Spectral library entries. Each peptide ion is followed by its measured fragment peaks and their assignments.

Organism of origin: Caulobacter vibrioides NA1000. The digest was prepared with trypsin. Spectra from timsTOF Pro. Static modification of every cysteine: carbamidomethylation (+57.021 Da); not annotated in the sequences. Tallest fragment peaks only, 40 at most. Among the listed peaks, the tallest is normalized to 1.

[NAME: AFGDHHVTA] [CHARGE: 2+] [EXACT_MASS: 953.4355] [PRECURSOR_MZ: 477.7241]
237.131 ... 0.185
330.172 ... 0.132
333.162 ... 0.217
338.176 ... 0.137
361.676 ... 0.105
362.688 ... 0.104
374.188 ... 0.174
388.679 ... 0.102
406.675 ... 0.123
419.168 ... 0.139
419.179 ... 0.178
433.198 ... 0.139 "b8^2"
433.706 ... 0.100
442.209 ... 0.100 "y8^2"
447.172 ... 0.418
449.710 ... 0.101
468.278 ... 0.114
518.246 ... 0.174
519.266 ... 0.118
546.241 ... 0.846
550.256 ... 0.241
566.244 ... 0.325
589.328 ... 0.100
619.291 ... 0.123
629.277 ... 0.285
637.281 ... 0.379 "a6"
648.281 ... 0.156
665.277 ... 0.750 "b6"
665.310 ... 0.132
668.285 ... 0.133
678.287 ... 0.180
719.322 ... 0.132
726.309 ... 0.104
736.334 ... 0.473 "y7"
736.344 ... 1.000
764.352 ... 0.116 "b7"
769.308 ... 0.135
883.415 ... 0.160 "y8"
954.443 ... 0.388 "precursor"
957.452 ... 0.697
Confidence: near certain